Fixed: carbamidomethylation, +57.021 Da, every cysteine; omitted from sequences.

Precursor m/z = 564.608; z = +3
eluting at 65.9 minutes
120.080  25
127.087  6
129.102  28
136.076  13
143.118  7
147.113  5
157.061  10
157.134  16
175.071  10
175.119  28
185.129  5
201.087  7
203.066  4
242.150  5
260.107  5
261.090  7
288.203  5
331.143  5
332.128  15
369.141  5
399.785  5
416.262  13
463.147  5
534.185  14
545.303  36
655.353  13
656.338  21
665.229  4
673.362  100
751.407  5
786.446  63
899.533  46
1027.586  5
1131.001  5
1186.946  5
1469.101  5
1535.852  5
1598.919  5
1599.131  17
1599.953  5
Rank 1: SDMEAMQLLQEQLR
P(correct): 0.99
Alternatives: none in contention
Mods: none
Formula: C69H118N20O25S2
Calculated mass: 1690.8018 Da
Share of listed intensity explained: 70%
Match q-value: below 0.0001
Ions assigned:
120.080  25 "?"
127.087  6 "?"
129.102  28 "?"
136.076  13 "?"
143.118  7 "?"
147.113  5 "?"
157.061  10 "?"
157.134  16 "?"
175.071  10 "a2"
175.119  28 "y1"
185.129  5 "?"
201.087  7 "int EA"
203.066  4 "b2"
242.150  5 "int QL"
260.107  5 "int MQ"
261.090  7 "int ME"
288.203  5 "y2"
331.143  5 "int AMQ"
332.128  15 "int MEA"
369.141  5 "?"
399.785  5 "?"
416.262  13 "y3"
463.147  5 "b4"
534.185  14 "b5"
545.303  36 "y4"
655.353  13 "y5-H2O"
656.338  21 "y5-NH3"
665.229  4 "b6"
673.362  100 "y5"
751.407  5 "?"
786.446  63 "y6"
899.533  46 "y7"
1027.586  5 "y8"
1131.001  5 "?"
1186.946  5 "?"
1469.101  5 "?"
1535.852  5 "?"
1598.919  5 "?"
1599.131  17 "?"
1599.953  5 "?"

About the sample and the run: Derived from Schistosoma mansoni. Sample conditions: material: esophageal fragment; time: adult, 45 days after mouse infection. enzyme=trypsin.